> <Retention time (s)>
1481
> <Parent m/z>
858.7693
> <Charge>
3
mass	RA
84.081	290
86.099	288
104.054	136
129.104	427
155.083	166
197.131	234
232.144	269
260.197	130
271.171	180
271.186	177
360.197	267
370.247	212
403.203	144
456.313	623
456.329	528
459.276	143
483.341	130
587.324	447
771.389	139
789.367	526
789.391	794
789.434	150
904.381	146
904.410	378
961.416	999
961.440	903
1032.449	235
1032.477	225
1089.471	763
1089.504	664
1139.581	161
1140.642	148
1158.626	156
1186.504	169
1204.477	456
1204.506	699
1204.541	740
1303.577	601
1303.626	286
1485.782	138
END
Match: (+43.01)-KVVITKDETTIVDGAGDSDQVQGR (70%); else anything else (30%)
Observed mass: 2573.286 Da
Marked peaks: imm(K-NH3) = 84.081; imm(L/I) = 86.099; y2 = 232.144; y3 = 360.197; b3 = 370.247; y4 = 459.276; b4 = 483.341; y5 = 587.324; y7-H2O = 771.389; y7 = 789.391; y8 = 904.410; y9 = 961.440; y10 = 1032.477; y11 = 1089.504; b10-H2O = 1140.642; b10 = 1158.626; y12-H2O = 1186.504; y12 = 1204.506; y13 = 1303.577

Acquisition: The sample analysed here came from Streptomyces globisporus. Recorded for this sample: material: mycelium; setting: rhizosphere isolate of wild medicinal plants; medium: ISP-4 broth; time: 3 days growth; extract: intracellular proteins, tryptic digest. Digestion of the proteins employed trypsin. The instrument used was TripleTOF 5600.